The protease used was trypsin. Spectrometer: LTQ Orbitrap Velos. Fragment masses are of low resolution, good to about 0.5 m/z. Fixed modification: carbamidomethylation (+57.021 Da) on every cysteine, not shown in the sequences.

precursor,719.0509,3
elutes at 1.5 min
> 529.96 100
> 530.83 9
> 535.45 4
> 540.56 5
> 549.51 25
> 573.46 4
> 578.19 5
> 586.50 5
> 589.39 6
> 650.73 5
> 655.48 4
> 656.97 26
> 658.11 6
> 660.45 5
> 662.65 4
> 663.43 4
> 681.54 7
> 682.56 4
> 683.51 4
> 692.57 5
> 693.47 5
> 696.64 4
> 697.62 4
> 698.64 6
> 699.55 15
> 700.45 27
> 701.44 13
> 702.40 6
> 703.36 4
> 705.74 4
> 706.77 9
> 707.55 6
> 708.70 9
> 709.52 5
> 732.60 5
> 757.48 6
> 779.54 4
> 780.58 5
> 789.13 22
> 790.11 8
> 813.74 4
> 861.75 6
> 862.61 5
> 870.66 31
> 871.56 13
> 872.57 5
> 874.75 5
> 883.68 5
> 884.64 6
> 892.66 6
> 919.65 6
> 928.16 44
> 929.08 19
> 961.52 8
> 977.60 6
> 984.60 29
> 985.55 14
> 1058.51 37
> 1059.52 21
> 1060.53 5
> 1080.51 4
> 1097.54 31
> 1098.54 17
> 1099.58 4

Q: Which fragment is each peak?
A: 529.96 is y9++ or b6 | 549.51 is b11++ | 589.39 is y5 | 757.48 is b8 | 870.66 is b9 | 871.56 is b9 M+1 | 961.52 is y8 | 984.60 is b10 | 985.55 is b10 M+1 | 1058.51 is y9 | 1059.52 is y9 M+1 | 1097.54 is b11 | 1098.54 is b11 M+1

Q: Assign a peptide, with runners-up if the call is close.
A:
- NSGLASQVINIPPFQVDLSR (high, 99%)

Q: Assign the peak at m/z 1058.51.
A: At m/z 1058.51 the ion is y9, which denotes the last 9 residues (PPFQVDLSR), charge 1+.

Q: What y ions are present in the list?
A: y5, y8 and y9.

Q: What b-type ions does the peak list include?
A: b8, b9, b10 and b11.

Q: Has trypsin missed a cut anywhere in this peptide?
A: Zero.